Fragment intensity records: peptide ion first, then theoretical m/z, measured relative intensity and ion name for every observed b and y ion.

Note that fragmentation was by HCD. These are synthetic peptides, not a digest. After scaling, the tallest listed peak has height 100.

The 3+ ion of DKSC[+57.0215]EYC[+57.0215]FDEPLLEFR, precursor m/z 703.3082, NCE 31
* 175.119|6 <y1>
* 226.119|7 <y3^2>
* 244.129|4 <b2>
* 322.187|22 <y2>
* 387.729|35 <y6^2>
* 392.153|4 <b6^2>
* 451.230|18 <y3>
* 491.192|5 <b4>
* 564.314|33 <y4>
* 603.216|2 <b9^2>
* 620.234|14 <b5>
* 677.398|26 <y5>
* 774.451|100 <y6>
* 783.298|15 <b6>
* 903.493|18 <y7>
* 943.328|14 <b7>
* 1018.520|19 <y8>
* 1090.397|4 <b8>
* 1165.589|9 <y9>
* 1205.424|10 <b9>
* 1334.466|5 <b10>

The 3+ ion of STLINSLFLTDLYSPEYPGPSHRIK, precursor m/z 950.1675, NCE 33
* 147.113|7 <y1>
* 189.087|23 <b2>
* 260.197|4 <y2>
* 302.171|26 <b3>
* 415.255|9 <b4>
* 416.298|7 <y3>
* 446.262|7 <y8^2>
* 527.793|6 <y9^2>
* 553.357|6 <y4>
* 640.841|14 <y11^2>
* 684.357|7 <y12^2>
* 737.442|6 <y6>
* 765.889|6 <y13^2>
* 794.463|10 <y7>
* 822.431|16 <y14^2>
* 891.516|100 <y8>
* 930.468|12 <y16^2>
* 987.010|18 <y17^2>
* 1054.579|27 <y9>
* 1060.544|16 <y18^2>
* 1117.086|5 <y19^2>
* 1183.622|6 <y10>
* 1217.624|11 <y21^2>
* 1280.675|73 <y11>
* 1367.707|49 <y12>
* 1530.770|21 <y13>
* 1643.854|8 <y14>
* 1758.881|9 <y15>
* 1859.929|7 <y16>

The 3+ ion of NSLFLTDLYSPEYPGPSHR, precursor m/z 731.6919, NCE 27
* 175.119|18 <y1>
* 202.082|42 <b2>
* 315.166|58 <b3>
* 325.672|19 <y6^2>
* 407.204|12 <y7^2>
* 462.235|18 <b4>
* 520.251|37 <y9^2>
* 553.284|10 <y5>
* 563.767|22 <y10^2>
* 575.319|9 <b5>
* 645.299|14 <y11^2>
* 650.337|100 <y6>
* 701.841|11 <y12^2>
* 759.355|15 <y13^2>
* 809.878|46 <y14^2>
* 813.400|19 <y7>
* 866.420|36 <y15^2>
* 939.955|48 <y16^2>
* 996.497|27 <y17^2>
* 1039.496|51 <y9>
* 1126.528|32 <y10>
* 1289.591|15 <y11>

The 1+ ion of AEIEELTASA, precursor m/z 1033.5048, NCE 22
* 443.214|9 <b4>
* 462.256|13 <y5>
* 572.256|47 <b5>
* 591.298|6 <y6>
* 685.340|81 <b6>
* 786.388|75 <b7>
* 857.425|100 <b8>
* 944.457|77 <b9>